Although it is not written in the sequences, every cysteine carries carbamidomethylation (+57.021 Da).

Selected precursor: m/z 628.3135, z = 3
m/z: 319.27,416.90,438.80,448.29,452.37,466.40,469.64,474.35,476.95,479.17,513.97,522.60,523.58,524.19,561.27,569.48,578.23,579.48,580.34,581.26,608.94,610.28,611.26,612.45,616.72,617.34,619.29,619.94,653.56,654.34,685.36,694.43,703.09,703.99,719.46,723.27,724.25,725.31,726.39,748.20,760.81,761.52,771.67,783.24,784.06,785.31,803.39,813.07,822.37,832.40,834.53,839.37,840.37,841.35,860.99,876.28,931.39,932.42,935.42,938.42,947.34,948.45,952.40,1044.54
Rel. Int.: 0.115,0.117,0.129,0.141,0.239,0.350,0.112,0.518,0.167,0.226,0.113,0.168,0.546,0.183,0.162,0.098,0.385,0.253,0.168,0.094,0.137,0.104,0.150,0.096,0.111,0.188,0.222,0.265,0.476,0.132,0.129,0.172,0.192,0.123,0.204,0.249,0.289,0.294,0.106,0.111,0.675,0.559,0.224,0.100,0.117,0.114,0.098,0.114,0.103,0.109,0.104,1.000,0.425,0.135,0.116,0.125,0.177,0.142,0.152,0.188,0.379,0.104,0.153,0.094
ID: KNWQQFVINFVCDGK
Confidence: 99%
Mods: only the fixed ones | Intensity explained: 30% | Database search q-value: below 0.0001 | Neutral mass: 1881.919 Da | Stretches of unproven order: K1-Q5, D13-K15
Fragment ions: y3 319.27, b6 2+ 416.90, b7 2+ 466.40, y8 2+ 476.95, y4 479.17, y5 578.23, b10 2+ 653.56, b5 685.36, b11 2+ 703.09, y6 725.31, y6 isotope 726.39, b6 832.40, y7 839.37, b7 931.39, y8 952.40, b8 1044.54

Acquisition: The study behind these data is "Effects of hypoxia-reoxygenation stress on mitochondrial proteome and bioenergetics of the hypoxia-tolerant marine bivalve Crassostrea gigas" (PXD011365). Species sampled: Magallana gigas. The study asks how hypoxia-reoxygenation stress changes mitochondrial function and the mitochondrial proteome and phosphoproteome of the hypoxia-tolerant Pacific oyster. Gill mitochondria from oysters exposed to normoxia (control), 24 h hypoxia, or hypoxia followed by 1 h reoxygenation were analysed. Total mitochondrial proteome (n=3 per condition) and phosphoprotein-enriched fractions (n=5 per condition) were measured. Recorded for this sample: material: gill mitochondria; extract: phosphoprotein-enriched mitochondrial proteins. Digest: trypsin. Fragments were measured at unit resolution, so match them within 0.5 m/z.